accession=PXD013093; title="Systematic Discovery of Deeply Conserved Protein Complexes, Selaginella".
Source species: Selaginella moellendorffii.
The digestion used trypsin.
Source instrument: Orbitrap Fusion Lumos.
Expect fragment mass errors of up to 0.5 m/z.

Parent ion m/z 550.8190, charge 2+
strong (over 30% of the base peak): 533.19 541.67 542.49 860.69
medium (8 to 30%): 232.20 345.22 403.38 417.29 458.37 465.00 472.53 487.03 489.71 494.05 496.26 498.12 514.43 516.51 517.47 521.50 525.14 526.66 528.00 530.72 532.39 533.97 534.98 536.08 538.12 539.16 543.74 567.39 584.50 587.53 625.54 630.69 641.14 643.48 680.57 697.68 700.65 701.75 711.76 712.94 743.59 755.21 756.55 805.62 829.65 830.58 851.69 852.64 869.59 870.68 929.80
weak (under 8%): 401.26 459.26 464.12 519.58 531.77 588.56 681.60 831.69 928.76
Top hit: ATVELEILGR (99%)
PTMs: none | Molecular formula: C48H85N13O16 | Precursor error: -0.3 ppm | Matched intensity: 32% | Order taken from the database: A1-T2, G9-R10
Marked peaks:
232.20 → y2
345.22 → y3
401.26 → b4
458.37 → y4
459.26 → y4 iso1
465.00 → y8++
514.43 → b5
541.67 → precursor-H2O++
587.53 → y5
588.56 → y5 iso1
625.54 → b6-H2O
643.48 → b6
700.65 → y6
756.55 → b7
829.65 → y7
851.69 → b8-H2O
852.64 → b8-H2O iso1
869.59 → b8
928.76 → y8